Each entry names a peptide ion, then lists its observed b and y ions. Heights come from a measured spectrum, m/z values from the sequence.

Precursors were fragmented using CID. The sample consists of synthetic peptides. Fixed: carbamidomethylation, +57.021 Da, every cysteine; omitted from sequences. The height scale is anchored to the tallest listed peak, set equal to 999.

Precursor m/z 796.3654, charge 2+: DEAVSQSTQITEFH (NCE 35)
mz 245.077; height 120; ann b2+,
mz 303.145; height 90; ann y2+,
mz 316.114; height 300; ann b3+,
mz 415.182; height 260; ann b4+,
mz 432.188; height 240; ann y3+,
mz 502.214; height 70; ann b5+,
mz 533.235; height 500; ann y4+,
mz 589.278; height 40; ann y10++,
mz 630.273; height 130; ann b6+,
mz 638.812; height 80; ann y11++,
mz 646.320; height 350; ann y5+,
mz 674.331; height 190; ann y12++,
mz 717.305; height 140; ann b7+,
mz 738.852; height 40; ann y13++,
mz 774.378; height 190; ann y6+,
mz 818.353; height 40; ann b8+,
mz 875.426; height 230; ann y7+,
mz 946.411; height 160; ann b9+,
mz 962.458; height 450; ann y8+,
mz 1059.495; height 380; ann b10+,
mz 1090.516; height 170; ann y9+,
mz 1160.543; height 330; ann b11+,
mz 1177.548; height 999; ann y10+,
mz 1276.617; height 70; ann y11+,
mz 1289.586; height 60; ann b12+,
mz 1436.654; height 50; ann b13+

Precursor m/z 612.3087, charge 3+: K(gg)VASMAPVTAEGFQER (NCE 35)
mz 304.162; height 110; ann y2+,
mz 342.214; height 40; ann b2+,
mz 351.684; height 30; ann b6++,
mz 383.180; height 50; ann y6++,
mz 400.210; height 120; ann b7++,
mz 413.251; height 50; ann b3+,
mz 418.698; height 60; ann y7++,
mz 432.220; height 160; ann y3+,
mz 449.744; height 150; ann b8++,
mz 469.222; height 250; ann y8++,
mz 500.283; height 300; ann b4+,
mz 518.757; height 30; ann y9++,
mz 535.787; height 300; ann b10++,
mz 567.283; height 420; ann y10++,
mz 579.289; height 310; ann y4+,
mz 600.308; height 599; ann b11++,
mz 602.801; height 130; ann y11++,
mz 628.819; height 200; ann b12++,
mz 631.323; height 90; ann b5+,
mz 636.310; height 999; ann y5+,
mz 668.322; height 10; ann y12++,
mz 702.360; height 629; ann b6+,
mz 711.838; height 20; ann y13++,
mz 747.356; height 60; ann y14++,
mz 765.353; height 470; ann y6+,
mz 766.382; height 360; ann b14++,
mz 796.891; height 20; ann y15++,
mz 799.413; height 10; ann b7+,
mz 830.904; height 100; ann b15++,
mz 836.390; height 190; ann y7+,
mz 898.482; height 200; ann b8+,
mz 937.437; height 160; ann y8+,
mz 999.529; height 40; ann b9+,
mz 1036.506; height 20; ann y9+,
mz 1070.566; height 20; ann b10+,
mz 1133.559; height 10; ann y10+

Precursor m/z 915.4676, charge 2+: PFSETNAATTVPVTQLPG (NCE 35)
mz 286.176; height 10; ann y3+,
mz 515.282; height 20; ann y5+,
mz 676.294; height 20; ann b6+,
mz 711.404; height 999; ann y7+,
mz 747.331; height 40; ann b7+,
mz 810.472; height 170; ann y8+,
mz 818.368; height 130; ann b8+,
mz 1012.567; height 120; ann y10+,
mz 1020.463; height 120; ann b10+,
mz 1083.604; height 80; ann y11+,
mz 1119.532; height 769; ann b11+,
mz 1154.642; height 20; ann y12+,
mz 1315.653; height 40; ann b13+,
mz 1544.759; height 20; ann b15+,
mz 1657.843; height 130; ann b16+

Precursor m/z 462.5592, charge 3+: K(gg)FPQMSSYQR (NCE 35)
mz 175.119; height 190; ann y1+,
mz 233.624; height 30; ann y3++,
mz 244.137; height 60; ann b3++,
mz 277.140; height 140; ann y4++,
mz 303.178; height 619; ann y2+,
mz 308.166; height 340; ann b4++,
mz 320.656; height 340; ann y5++,
mz 373.686; height 629; ann b5++,
mz 386.176; height 420; ann y6++,
mz 390.214; height 340; ann b2+,
mz 417.202; height 999; ann b6++,
mz 466.241; height 150; ann y3+,
mz 487.266; height 20; ann b3+,
mz 498.732; height 270; ann y8++,
mz 542.250; height 450; ann b8++,
mz 553.273; height 849; ann y4+,
mz 572.266; height 260; ann y9++,
mz 606.279; height 180; ann b9++,
mz 615.325; height 609; ann b4+,
mz 640.305; height 659; ann y5+,
mz 746.365; height 200; ann b5+,
mz 771.345; height 230; ann y6+,
mz 833.397; height 40; ann b6+

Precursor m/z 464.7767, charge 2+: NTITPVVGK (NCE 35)
mz 204.134; height 67; ann y2+,
mz 216.098; height 500; ann b2+,
mz 329.182; height 300; ann b3+,
mz 407.755; height 67; ann y8++,
mz 430.230; height 100; ann b4+,
mz 499.324; height 166; ann y5+,
mz 600.372; height 899; ann y6+,
mz 713.456; height 999; ann y7+

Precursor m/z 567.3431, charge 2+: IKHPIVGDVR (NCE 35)
mz 175.119; height 40; ann y1+,
mz 242.186; height 120; ann b2+,
mz 274.187; height 819; ann y2+,
mz 329.698; height 20; ann y6++,
mz 373.240; height 10; ann b7++,
mz 378.224; height 60; ann y7++,
mz 379.245; height 190; ann b3+,
mz 389.214; height 10; ann y3+,
mz 446.236; height 120; ann y4+,
mz 446.754; height 759; ann y8++,
mz 476.298; height 20; ann b4+,
mz 510.801; height 60; ann y9++,
mz 545.304; height 80; ann y5+,
mz 589.382; height 20; ann b5+,
mz 658.388; height 50; ann y6+,
mz 688.450; height 30; ann b6+,
mz 745.472; height 20; ann b7+,
mz 755.441; height 999; ann y7+,
mz 860.499; height 799; ann b8+,
mz 892.500; height 390; ann y8+,
mz 959.567; height 20; ann b9+

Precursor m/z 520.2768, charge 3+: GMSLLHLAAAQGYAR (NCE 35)
mz 175.119; height 20; ann y1+,
mz 189.069; height 40; ann b2+,
mz 246.156; height 60; ann y2+,
mz 276.101; height 30; ann b3+,
mz 297.653; height 110; ann y5++,
mz 333.172; height 130; ann y6++,
mz 368.690; height 100; ann y7++,
mz 389.185; height 30; ann b4+,
mz 409.219; height 160; ann y3+,
mz 412.228; height 160; ann b8++,
mz 447.747; height 160; ann b9++,
mz 460.751; height 50; ann y9++,
mz 466.241; height 789; ann y4+,
mz 483.265; height 440; ann b10++,
mz 502.269; height 80; ann b5+,
mz 529.281; height 40; ann y10++,
mz 547.295; height 629; ann b11++,
mz 575.805; height 150; ann b12++,
mz 585.823; height 170; ann y11++,
mz 594.299; height 360; ann y5+,
mz 639.328; height 10; ann b6+,
mz 642.365; height 70; ann y12++,
mz 657.337; height 50; ann b13++,
mz 665.337; height 110; ann y6+,
mz 685.881; height 999; ann y13++,
mz 692.856; height 30; ann b14++,
mz 736.374; height 160; ann y7+,
mz 752.412; height 10; ann b7+,
mz 807.411; height 10; ann y8+,
mz 823.449; height 100; ann b8+,
mz 894.487; height 100; ann b9+,
mz 965.524; height 80; ann b10+

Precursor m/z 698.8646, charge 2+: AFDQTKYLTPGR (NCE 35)
mz 219.113; height 40; ann b2+,
mz 232.140; height 20; ann y2+,
mz 329.193; height 500; ann y3+,
mz 334.140; height 70; ann b3+,
mz 417.745; height 20; ann y7++,
mz 430.241; height 450; ann y4+,
mz 462.198; height 50; ann b4+,
mz 468.269; height 20; ann y8++,
mz 484.248; height 10; ann b8++,
mz 532.298; height 220; ann y9++,
mz 543.325; height 470; ann y5+,
mz 563.246; height 210; ann b5+,
mz 583.298; height 20; ann b10++,
mz 589.812; height 460; ann y10++,
mz 611.809; height 20; ann b11++,
mz 663.346; height 120; ann y11++,
mz 691.341; height 40; ann b6+,
mz 706.388; height 999; ann y6+,
mz 834.483; height 450; ann y7+,
mz 854.404; height 220; ann b7+,
mz 935.531; height 380; ann y8+,
mz 967.488; height 310; ann b8+,
mz 1063.589; height 60; ann y9+,
mz 1068.536; height 380; ann b9+,
mz 1178.616; height 90; ann y10+,
mz 1222.610; height 30; ann b11+

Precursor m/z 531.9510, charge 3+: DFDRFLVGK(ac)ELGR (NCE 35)
mz 175.119; height 40; ann y1+,
mz 232.140; height 270; ann y2+,
mz 263.103; height 50; ann b2+,
mz 322.690; height 80; ann y5++,
mz 345.224; height 270; ann y3+,
mz 351.201; height 659; ann y6++,
mz 378.130; height 10; ann b3+,
mz 397.695; height 360; ann b6++,
mz 400.735; height 420; ann y7++,
mz 447.229; height 819; ann b7++,
mz 457.277; height 30; ann y8++,
mz 474.267; height 509; ann y4+,
mz 475.740; height 160; ann b8++,
mz 560.793; height 509; ann b9++,
mz 608.862; height 30; ann y10++,
mz 625.314; height 440; ann b10++,
mz 644.373; height 160; ann y5+,
mz 666.375; height 450; ann y11++,
mz 681.299; height 440; ann b5+,
mz 701.394; height 999; ann y6+,
mz 710.367; height 140; ann b12++,
mz 794.383; height 480; ann b6+,
mz 800.462; height 290; ann y7+,
mz 893.452; height 470; ann b7+,
mz 950.473; height 40; ann b8+,
mz 1249.621; height 20; ann b10+